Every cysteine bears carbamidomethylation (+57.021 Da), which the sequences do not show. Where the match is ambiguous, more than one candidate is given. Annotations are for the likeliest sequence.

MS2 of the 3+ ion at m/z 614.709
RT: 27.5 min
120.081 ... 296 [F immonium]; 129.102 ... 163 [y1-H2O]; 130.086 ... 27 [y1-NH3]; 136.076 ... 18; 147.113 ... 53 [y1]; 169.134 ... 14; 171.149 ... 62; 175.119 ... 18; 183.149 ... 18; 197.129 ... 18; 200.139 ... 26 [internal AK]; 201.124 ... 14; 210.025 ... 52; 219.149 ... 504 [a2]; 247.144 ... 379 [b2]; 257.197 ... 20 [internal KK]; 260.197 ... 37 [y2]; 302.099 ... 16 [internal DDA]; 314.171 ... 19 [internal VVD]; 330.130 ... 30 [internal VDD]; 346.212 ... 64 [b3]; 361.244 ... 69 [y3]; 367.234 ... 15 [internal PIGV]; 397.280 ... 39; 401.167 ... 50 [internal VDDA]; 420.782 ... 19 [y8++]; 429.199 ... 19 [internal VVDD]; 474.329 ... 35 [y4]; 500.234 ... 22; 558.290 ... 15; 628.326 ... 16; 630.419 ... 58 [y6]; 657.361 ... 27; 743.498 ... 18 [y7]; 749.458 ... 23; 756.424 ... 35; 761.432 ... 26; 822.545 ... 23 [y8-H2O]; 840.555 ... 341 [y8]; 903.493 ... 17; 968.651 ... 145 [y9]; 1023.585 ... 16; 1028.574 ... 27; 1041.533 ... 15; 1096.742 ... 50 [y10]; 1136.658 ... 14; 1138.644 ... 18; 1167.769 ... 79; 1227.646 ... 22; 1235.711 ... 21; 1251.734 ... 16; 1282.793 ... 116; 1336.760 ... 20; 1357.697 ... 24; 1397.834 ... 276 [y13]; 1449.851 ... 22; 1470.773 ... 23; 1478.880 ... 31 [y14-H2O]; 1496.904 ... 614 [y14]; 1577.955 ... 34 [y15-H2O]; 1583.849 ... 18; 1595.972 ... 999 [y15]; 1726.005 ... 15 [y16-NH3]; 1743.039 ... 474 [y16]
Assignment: VFVVDDAKKPIGVITLK (0.99)
Modifications: none
Calculated mass: 1841.1026 Da
Cleavages seen: 13 of 16
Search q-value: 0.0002
Protein: CBS domain containing protein (ACA1_382260, L8GVX6)
Protein's organism: Acanthamoeba castellanii
Neutral mass: 1841.105 Da
Residues the ladder does not order: D5-A7, G12-V13

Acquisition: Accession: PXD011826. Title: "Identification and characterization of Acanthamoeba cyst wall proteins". Sample species: Acanthamoeba castellanii str. Neff. The digesting enzyme was trypsin.